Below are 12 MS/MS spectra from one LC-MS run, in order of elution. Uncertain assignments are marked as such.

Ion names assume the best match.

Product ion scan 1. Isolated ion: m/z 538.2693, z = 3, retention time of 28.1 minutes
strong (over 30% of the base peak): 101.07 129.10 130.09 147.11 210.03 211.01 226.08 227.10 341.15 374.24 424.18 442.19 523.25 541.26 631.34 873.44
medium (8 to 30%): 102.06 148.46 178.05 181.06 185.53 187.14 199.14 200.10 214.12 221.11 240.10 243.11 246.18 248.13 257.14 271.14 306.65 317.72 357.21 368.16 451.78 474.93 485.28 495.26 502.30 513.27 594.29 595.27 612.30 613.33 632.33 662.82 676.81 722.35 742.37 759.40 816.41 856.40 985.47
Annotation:
m/z 147.11: y1 +K
m/z 246.18: y2 +V
m/z 374.24: y3 +Q
m/z 502.30: y4 +Q
m/z 631.34: y5 +E
m/z 759.40: y6 +Q
m/z 873.44: y7 +N
m/z 227.10: b2 +PE
m/z 341.15: b3 +N
m/z 442.19: b4 +T
m/z 541.26: b5 +V
m/z 612.30: b6 +A
m/z 129.10: y1-H2O
m/z 130.09: y1-NH3
m/z 357.21: y3-NH3
m/z 485.28: y4-NH3
m/z 613.33: y5-H2O
m/z 742.37: y6-NH3
m/z 856.40: y7-NH3
m/z 424.18: b4-H2O
m/z 523.25: b5-H2O
m/z 594.29: b6-H2O
m/z 595.27: b6-NH3
m/z 722.35: b7-H2O
m/z 513.27: a5
m/z 200.10: int. AQ
m/z 243.11: int. QN
m/z 101.07: Imm-Q
m/z 102.06: Imm-E
Putative peptide: PENTVAQNQEQQVK
How sure: 0.99
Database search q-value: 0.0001
Precursor neutral mass: 1611.786 Da
Residues the ladder does not order: P1-E2

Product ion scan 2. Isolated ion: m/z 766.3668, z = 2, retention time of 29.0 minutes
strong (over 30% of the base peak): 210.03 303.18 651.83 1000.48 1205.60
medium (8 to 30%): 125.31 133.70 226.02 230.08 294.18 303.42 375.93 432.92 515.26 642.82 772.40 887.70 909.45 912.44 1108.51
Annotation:
m/z 303.18: y2 +QR
m/z 515.26: y4 +PD
m/z 772.40: y7 +SGL
m/z 909.45: y8 +H
m/z 1205.60: y11 +PAQ
m/z 651.83: y12 2+ +P
m/z 230.08: b2 +DN
m/z 642.82: y12-H2O 2+
Putative peptide: DNPPAQHSGLPDQR
How sure: 0.90
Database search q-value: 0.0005
Precursor neutral mass: 1530.719 Da
Residues the ladder does not order: D1-N2, P4-Q6, S8-L10, P11-D12, Q13-R14

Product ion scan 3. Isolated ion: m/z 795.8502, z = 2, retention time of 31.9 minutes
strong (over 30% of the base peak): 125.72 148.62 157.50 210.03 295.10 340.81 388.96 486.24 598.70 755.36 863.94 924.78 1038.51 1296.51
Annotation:
m/z 295.10: y2 +M[+15.9949]E
m/z 486.24: b5
m/z 755.36: b8 +PAT
Putative peptide: KGGNEPATPGQMAGM[+15.9949]E
How sure: 0.55
Precursor neutral mass: 1589.686 Da

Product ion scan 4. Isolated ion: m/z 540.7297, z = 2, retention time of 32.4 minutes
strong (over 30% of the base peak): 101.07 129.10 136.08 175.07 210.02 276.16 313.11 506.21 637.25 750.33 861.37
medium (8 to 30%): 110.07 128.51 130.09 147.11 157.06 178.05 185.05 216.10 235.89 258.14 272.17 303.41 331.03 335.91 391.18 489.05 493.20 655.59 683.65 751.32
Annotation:
m/z 147.11: y1 +K
m/z 276.16: y2 +E
m/z 391.18: y3 +D
m/z 506.21: y4 +D
m/z 637.25: y5 +M
m/z 750.33: y6 +L
m/z 129.10: y1-H2O
m/z 130.09: y1-NH3
m/z 258.14: y2-H2O
m/z 861.37: y7-NH3
m/z 185.05: b2-H2O
m/z 313.11: b3-H2O
m/z 175.07: a2
m/z 216.10: int. SQ
m/z 101.07: Imm-Q
Putative peptide: DSQLMDDEK
How sure: 0.99
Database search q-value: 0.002
Precursor neutral mass: 1079.445 Da
Residues the ladder does not order: D1-Q3

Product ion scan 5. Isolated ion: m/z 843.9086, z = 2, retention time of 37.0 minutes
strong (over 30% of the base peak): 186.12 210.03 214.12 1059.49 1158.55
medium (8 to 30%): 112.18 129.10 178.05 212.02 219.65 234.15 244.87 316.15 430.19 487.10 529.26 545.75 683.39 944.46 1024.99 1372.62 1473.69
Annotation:
m/z 234.15: y2 +SK
m/z 683.39: y7
m/z 944.46: y9 +TC[+57.0215]
m/z 1059.49: y10 +D
m/z 1158.55: y11 +V
m/z 1473.69: y14 +TDV
m/z 214.12: b2 +NV
m/z 430.19: b4 +TD
m/z 529.26: b5 +V
m/z 129.10: y1-H2O
m/z 186.12: a2
m/z 316.15: int. VTD
Putative peptide: NVTDVVDTC[+57.0215]HAAGISK
How sure: 0.90
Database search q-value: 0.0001
Precursor neutral mass: 1685.803 Da
Residues the ladder does not order: N1-V2, T3-D4, T8-C9, H10-I14, S15-K16

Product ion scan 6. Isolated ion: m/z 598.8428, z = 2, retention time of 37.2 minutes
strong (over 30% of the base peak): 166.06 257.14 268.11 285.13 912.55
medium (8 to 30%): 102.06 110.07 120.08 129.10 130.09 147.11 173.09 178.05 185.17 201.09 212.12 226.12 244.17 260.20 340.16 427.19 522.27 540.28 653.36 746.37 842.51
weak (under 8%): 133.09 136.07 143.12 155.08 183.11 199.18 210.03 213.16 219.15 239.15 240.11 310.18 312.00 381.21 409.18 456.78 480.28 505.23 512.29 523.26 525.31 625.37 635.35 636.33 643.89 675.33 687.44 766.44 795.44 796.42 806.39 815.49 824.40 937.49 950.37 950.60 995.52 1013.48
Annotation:
m/z 147.11: y1 +K
m/z 260.20: y2 +L
m/z 687.44: y6
m/z 815.49: y7 +Q
m/z 912.55: y8 +P
m/z 456.78: y8 2+
m/z 525.31: y9 2+ +H
m/z 285.13: b2 +FH
m/z 824.40: b7
m/z 937.49: b8 +I
m/z 129.10: y1-H2O
m/z 130.09: y1-NH3
m/z 806.39: b7-H2O
m/z 257.14: a2
m/z 226.12: int. PQ
m/z 340.16: int. PQN
m/z 427.19: int. PQNS
m/z 540.28: int. PQNSL
m/z 653.36: int. PQNSLI
m/z 110.07: Imm-H
m/z 120.08: Imm-F
Putative peptide: FHPQNSLILK
How sure: 0.99
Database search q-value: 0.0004
Precursor neutral mass: 1195.671 Da
Residues the ladder does not order: N5-L7

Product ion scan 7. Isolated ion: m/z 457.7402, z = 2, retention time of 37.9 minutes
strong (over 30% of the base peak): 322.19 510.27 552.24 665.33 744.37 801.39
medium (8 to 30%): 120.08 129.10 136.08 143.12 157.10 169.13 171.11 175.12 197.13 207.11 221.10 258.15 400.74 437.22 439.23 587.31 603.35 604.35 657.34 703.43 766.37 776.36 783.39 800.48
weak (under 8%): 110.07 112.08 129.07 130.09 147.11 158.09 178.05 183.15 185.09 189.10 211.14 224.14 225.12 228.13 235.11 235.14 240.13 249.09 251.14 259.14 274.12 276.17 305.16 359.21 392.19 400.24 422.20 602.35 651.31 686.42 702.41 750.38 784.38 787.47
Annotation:
m/z 175.12: y1 +R
m/z 276.17: y2 +T
m/z 439.23: y3 +Y
m/z 510.27: y4 +A
m/z 657.34: y5 +F
m/z 744.37: y6 +S
m/z 801.39: y7 +G
m/z 171.11: b2 +LG
m/z 258.15: b3 +S
m/z 158.09: y1-NH3
m/z 259.14: y2-NH3
m/z 422.20: y3-NH3
m/z 783.39: y7-H2O
m/z 392.19: y7-H2O 2+
m/z 240.13: b3-H2O
m/z 143.12: a2
m/z 207.11: int. SF-CO
m/z 235.11: int. SF
m/z 120.08: Imm-F
m/z 136.08: Imm-Y
Putative peptide: LGSFAYTR
How sure: 0.99
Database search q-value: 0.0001
Precursor neutral mass: 913.466 Da
Residues the ladder does not order: none

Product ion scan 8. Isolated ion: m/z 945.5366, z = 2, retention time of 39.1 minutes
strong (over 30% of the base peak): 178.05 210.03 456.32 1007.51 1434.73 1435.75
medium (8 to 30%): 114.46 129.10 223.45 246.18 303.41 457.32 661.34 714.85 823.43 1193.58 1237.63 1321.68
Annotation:
m/z 246.18: y2 +VK
m/z 456.32: y4 +PL
m/z 1237.63: y10
m/z 1321.68: b11
m/z 661.34: b11 2+
m/z 129.10: y1-H2O
Putative peptide: KLVQALC[+57.0215]NEHQIPLVK
How sure: 0.90
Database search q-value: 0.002
Precursor neutral mass: 1889.059 Da
Residues the ladder does not order: K1-L6, C7-Q11, P13-L14, V15-K16

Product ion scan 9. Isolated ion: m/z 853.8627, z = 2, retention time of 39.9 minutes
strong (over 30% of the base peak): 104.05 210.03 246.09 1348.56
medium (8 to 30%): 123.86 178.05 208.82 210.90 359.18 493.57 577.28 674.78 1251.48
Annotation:
m/z 1251.48: y10
m/z 1348.56: y11 +P
m/z 674.78: y11 2+
m/z 246.09: b2 +MN
m/z 359.18: b3 +L
m/z 104.05: Imm-M
Putative peptide: MNLPSC[+57.0215]DSSYQNYK
How sure: 0.60
Precursor neutral mass: 1705.711 Da

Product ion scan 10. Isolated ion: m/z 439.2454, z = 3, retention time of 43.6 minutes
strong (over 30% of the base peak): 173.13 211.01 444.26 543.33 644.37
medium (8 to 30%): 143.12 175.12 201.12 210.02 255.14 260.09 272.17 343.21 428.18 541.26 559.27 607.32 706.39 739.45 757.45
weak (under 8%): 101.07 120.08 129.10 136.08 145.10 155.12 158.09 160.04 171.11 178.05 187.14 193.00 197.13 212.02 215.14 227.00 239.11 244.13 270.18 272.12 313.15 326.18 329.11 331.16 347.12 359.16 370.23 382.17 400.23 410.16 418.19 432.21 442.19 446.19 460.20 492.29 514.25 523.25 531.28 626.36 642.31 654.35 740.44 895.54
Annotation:
m/z 175.12: y1 +R
m/z 272.17: y2 +P
m/z 343.21: y3 +A
m/z 444.26: y4 +T
m/z 543.33: y5 +V
m/z 644.37: y6 +T
m/z 757.45: y7 +L
m/z 201.12: b2 +LS
m/z 460.20: b5 +SDG
m/z 559.27: b6 +V
m/z 158.09: y1-NH3
m/z 255.14: y2-NH3
m/z 326.18: y3-NH3
m/z 626.36: y6-H2O
m/z 739.45: y7-H2O
m/z 370.23: y7-H2O 2+
m/z 895.54: y9-H2O
m/z 442.19: b5-H2O
m/z 541.26: b6-H2O
m/z 654.35: b7-H2O
m/z 173.13: a2
m/z 432.21: a5
m/z 531.28: a6
m/z 187.14: int. LT-CO
m/z 197.13: int. LT-H2O
m/z 215.14: int. LT
m/z 260.09: int. SDG
m/z 270.18: int. GVL
m/z 272.12: int. DGV
m/z 347.12: int. SSDG
m/z 359.16: int. SDGV
Putative peptide: LSSDGVLTVTAPR
How sure: 0.99
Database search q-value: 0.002
Precursor neutral mass: 1314.714 Da
Residues the ladder does not order: L1-S2, S3-G5

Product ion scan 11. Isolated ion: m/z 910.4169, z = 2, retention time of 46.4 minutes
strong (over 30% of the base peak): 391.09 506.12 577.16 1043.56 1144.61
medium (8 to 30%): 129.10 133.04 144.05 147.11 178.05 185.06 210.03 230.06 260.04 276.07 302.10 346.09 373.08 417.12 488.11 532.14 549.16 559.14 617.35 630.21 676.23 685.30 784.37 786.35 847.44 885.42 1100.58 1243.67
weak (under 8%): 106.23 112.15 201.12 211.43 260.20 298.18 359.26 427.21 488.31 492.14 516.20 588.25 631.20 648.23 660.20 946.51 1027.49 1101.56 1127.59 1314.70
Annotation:
m/z 147.11: y1 +K
m/z 260.20: y2 +L
m/z 359.26: y3 +V
m/z 488.31: y4 +E
m/z 617.35: y5 +E
m/z 847.44: y7 +TE
m/z 946.51: y8 +V
m/z 1043.56: y9 +P
m/z 1144.61: y10 +T
m/z 1243.67: y11 +V
m/z 1314.70: y12 +A
m/z 276.07: b2 +C[+57.0215]D
m/z 391.09: b3 +D
m/z 506.12: b4 +D
m/z 577.16: b5 +A
m/z 676.23: b6 +V
m/z 129.10: y1-H2O
m/z 1127.59: y10-NH3
m/z 373.08: b3-H2O
m/z 488.11: b4-H2O
m/z 559.14: b5-H2O
m/z 133.04: a1
m/z 549.16: a5
m/z 648.23: a6
m/z 201.12: int. VT
m/z 298.18: int. VTP
m/z 302.10: int. DDA
m/z 346.09: int. DDD
m/z 417.12: int. DDDA
m/z 427.21: int. PVTE
m/z 685.30: int. PVTEEE
Putative peptide: C[+57.0215]DDDAVTPVTEEEVLK
How sure: 0.99
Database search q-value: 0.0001
Precursor neutral mass: 1818.819 Da
Residues the ladder does not order: C1-D2, T10-E11

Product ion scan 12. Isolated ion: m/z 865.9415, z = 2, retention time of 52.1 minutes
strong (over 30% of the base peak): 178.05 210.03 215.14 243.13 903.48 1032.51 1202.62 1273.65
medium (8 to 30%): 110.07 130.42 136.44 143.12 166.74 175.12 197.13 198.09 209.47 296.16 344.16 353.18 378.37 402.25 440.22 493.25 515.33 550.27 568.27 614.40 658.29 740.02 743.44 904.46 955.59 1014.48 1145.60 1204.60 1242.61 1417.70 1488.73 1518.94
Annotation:
m/z 175.12: y1 +R
m/z 402.25: y3 +NL
m/z 515.33: y4 +I
m/z 614.40: y5 +V
m/z 743.44: y6 +E
m/z 903.48: y7 +C[+57.0215]
m/z 1032.51: y8 +E
m/z 1145.60: y9 +I
m/z 1202.62: y10 +G
m/z 1273.65: y11 +A
m/z 1417.70: y13 +GS
m/z 1488.73: y14 +A
m/z 243.13: b2 +EL
m/z 296.16: b3-H2O
m/z 353.18: b4-H2O
m/z 440.22: b5-H2O
m/z 568.27: b7-H2O
m/z 215.14: a2
Putative peptide: ELAGSAGIEC[+57.0215]EVINLR
How sure: 0.99
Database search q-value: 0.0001
Precursor neutral mass: 1729.868 Da
Residues the ladder does not order: E1-L2, G4-S5, N14-L15

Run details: Proteins were proteolysed with trypsin. MS/MS on Q Exactive, fragmentation by HCD.